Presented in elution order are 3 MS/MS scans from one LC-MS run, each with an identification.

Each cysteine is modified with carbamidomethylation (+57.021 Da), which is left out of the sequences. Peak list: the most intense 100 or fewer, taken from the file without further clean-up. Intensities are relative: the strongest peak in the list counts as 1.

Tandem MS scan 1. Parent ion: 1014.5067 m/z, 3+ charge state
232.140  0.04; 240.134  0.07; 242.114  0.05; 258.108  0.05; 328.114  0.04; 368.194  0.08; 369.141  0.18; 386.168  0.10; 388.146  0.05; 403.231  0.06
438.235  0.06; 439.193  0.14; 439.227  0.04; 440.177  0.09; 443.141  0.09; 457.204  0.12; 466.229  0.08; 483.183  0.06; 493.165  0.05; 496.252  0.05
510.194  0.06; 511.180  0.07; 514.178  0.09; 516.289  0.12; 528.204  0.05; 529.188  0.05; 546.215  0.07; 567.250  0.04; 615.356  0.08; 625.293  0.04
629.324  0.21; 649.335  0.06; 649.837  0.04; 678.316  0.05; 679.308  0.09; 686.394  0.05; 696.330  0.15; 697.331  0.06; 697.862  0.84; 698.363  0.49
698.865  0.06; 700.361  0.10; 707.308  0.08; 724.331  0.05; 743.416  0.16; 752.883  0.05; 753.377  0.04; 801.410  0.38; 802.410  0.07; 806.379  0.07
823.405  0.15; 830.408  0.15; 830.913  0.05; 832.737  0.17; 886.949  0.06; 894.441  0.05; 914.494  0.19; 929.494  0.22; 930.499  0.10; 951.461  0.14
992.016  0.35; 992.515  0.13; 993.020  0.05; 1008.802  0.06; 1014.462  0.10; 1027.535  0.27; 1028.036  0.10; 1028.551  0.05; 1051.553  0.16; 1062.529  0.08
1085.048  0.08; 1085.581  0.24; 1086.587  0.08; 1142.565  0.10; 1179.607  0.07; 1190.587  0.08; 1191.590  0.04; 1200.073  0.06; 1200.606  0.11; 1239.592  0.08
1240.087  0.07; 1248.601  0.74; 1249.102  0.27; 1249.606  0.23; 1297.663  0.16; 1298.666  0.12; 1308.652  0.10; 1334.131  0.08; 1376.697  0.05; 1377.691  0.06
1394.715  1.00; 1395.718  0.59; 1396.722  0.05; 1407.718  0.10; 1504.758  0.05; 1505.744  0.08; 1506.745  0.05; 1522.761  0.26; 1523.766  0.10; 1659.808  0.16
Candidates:
1) QEQAPAAPAAQQNNVQPPDGVWGAVANVGR picked at isotope +1 | 0.99
Fragment ions: 232.140 [y2], 240.134 [internal APA], 258.108 [b2], 368.194 [internal QAPA], 369.141 [b3-NH3], 386.168 [b3], 439.193 [b4-H2O], 439.227 [internal NVQP], 440.177 [b4-NH3], 457.204 [b4], 466.229 [internal PPDGV], 496.252 [internal PAAQQ], 516.289 [y5], 615.356 [y6], 625.293 [b6], 649.335 [y13++], 649.837 [y13++ isotope], 678.316 [b7-H2O], 679.308 [b7-NH3], 686.394 [y7], 696.330 [b7], 697.331 [b7 isotope], 697.862 [y14++], 698.363 [y14++ isotope], 698.865 [y14++ 2nd isotope], 743.416 [y8], 752.883 [y15-H2O++], 929.494 [y9], 930.499 [y9 isotope], 1085.581 [y11], 1086.587 [y11 isotope], 1200.606 [y12], 1297.663 [y13], 1298.666 [y13 isotope], 1376.697 [y14-H2O], 1377.691 [y14-NH3], 1394.715 [y14], 1395.718 [y14 isotope], 1396.722 [y14 2nd isotope], 1504.758 [y15-H2O], 1505.744 [y15-NH3], 1506.745 [y15-NH3 isotope], 1522.761 [y15], 1523.766 [y15 isotope]

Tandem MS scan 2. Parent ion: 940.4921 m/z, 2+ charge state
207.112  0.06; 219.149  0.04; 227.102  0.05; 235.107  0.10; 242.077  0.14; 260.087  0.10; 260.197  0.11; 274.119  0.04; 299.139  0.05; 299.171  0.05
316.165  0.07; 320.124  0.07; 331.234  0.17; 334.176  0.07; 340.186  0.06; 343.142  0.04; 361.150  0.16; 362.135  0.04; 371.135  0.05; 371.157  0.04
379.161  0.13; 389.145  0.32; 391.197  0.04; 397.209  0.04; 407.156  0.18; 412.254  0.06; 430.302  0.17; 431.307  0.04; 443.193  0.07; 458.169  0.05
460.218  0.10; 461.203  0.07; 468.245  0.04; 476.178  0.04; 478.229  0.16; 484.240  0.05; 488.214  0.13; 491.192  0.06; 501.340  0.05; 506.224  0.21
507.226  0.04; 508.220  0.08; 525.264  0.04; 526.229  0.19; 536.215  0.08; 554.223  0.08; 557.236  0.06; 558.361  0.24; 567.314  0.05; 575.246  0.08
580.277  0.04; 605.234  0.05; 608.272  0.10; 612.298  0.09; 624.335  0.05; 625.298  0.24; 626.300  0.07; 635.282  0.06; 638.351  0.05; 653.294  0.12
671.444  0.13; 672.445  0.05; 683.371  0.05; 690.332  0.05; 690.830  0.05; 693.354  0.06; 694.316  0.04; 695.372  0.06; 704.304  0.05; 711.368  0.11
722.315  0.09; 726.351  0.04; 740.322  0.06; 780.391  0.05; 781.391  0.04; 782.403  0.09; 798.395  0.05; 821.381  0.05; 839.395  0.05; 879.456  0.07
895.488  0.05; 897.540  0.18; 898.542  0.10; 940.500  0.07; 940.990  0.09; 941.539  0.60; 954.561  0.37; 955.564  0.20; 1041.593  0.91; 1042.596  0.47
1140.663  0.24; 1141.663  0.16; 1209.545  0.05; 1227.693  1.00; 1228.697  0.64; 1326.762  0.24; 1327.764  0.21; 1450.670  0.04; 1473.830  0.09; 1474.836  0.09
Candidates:
1) FN[Deamidated]GSFVSVSGPELGAVAIK | 0.98
Fragment ions: 227.102 [internal PE], 235.107 [a2], 242.077 [internal N[Deamidated]GS-H2O], 260.087 [internal N[Deamidated]GS], 260.197 [y2], 299.171 [internal GAVA], 316.165 [internal SFV-H2O], 320.124 [b3], 331.234 [y3], 334.176 [internal SFV], 340.186 [internal PEL], 371.157 [internal SGPE], 379.161 [a4], 389.145 [b4-H2O], 391.197 [internal GSFV], 397.209 [internal GPEL], 407.156 [b4], 430.302 [y4], 431.307 [y4 isotope], 468.245 [internal PELGA], 501.340 [y5], 526.229 [a5], 536.215 [b5-H2O], 554.223 [b5], 558.361 [y6], 567.314 [internal PELGAV], 625.298 [a6], 626.300 [a6 isotope], 635.282 [b6-H2O], 653.294 [b6], 671.444 [y7], 672.445 [y7 isotope], 722.315 [b7-H2O], 740.322 [b7], 821.381 [b8-H2O], 839.395 [b8], 897.540 [y9], 898.542 [y9 isotope], 954.561 [y10], 955.564 [y10 isotope], 1041.593 [y11], 1042.596 [y11 isotope], 1140.663 [y12], 1141.663 [y12 isotope], 1209.545 [b12], 1227.693 [y13], 1228.697 [y13 isotope], 1326.762 [y14], 1327.764 [y14 isotope], 1473.830 [y15], 1474.836 [y15 isotope]

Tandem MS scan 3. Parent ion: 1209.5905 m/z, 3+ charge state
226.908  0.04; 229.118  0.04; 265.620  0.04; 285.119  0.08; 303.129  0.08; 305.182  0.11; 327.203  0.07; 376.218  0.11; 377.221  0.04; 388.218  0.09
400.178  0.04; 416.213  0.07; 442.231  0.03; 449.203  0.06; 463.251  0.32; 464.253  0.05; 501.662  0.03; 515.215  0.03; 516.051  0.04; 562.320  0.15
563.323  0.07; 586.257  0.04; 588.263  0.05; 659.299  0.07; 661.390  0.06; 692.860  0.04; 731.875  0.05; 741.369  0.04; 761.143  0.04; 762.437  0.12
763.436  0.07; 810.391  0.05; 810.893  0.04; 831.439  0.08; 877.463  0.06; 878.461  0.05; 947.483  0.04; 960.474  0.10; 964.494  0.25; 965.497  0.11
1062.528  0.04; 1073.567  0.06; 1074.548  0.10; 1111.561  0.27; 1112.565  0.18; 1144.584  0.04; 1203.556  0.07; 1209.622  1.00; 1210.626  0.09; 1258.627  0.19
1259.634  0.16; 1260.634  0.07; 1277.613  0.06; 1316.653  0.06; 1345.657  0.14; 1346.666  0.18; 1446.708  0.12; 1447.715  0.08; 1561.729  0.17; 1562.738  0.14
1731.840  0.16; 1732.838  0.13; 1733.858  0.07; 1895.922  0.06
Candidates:
1) ASSGIN[Deamidated]GAPTKYQNVELYGLDTSFFSDTVVSAGTK picked at isotope +1 | 0.90
Fragment ions: 229.118 [internal IN[Deamidated]], 285.119 [b4-H2O], 303.129 [b4], 305.182 [y3], 327.203 [internal PTK], 376.218 [y4], 377.221 [y4 isotope], 388.218 [a5], 416.213 [b5], 449.203 [internal YGLD], 463.251 [y5], 464.253 [y5 isotope], 562.320 [y6], 563.323 [y6 isotope], 588.263 [b7], 659.299 [b8], 661.390 [y7], 762.437 [y8], 763.436 [y8 isotope], 877.463 [y9], 878.461 [y9 isotope], 964.494 [y10], 965.497 [y10 isotope], 1111.561 [y11], 1112.565 [y11 isotope], 1258.627 [y12], 1259.634 [y12 isotope], 1260.634 [y12 2nd isotope], 1345.657 [y13], 1346.666 [y13 isotope], 1446.708 [y14], 1447.715 [y14 isotope], 1561.729 [y15], 1562.738 [y15 isotope], 1731.840 [b17], 1732.838 [b17 isotope]

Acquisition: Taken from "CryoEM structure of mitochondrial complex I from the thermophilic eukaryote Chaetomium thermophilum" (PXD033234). Organism of origin: Thermochaetoides thermophila. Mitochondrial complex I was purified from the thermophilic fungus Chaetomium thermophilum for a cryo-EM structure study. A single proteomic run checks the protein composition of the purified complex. Recorded for this sample: material: purified mitochondrial complex I. Protein cleavage by trypsin. Instrument used: Orbitrap Fusion Lumos. Fragmentation used: HCD.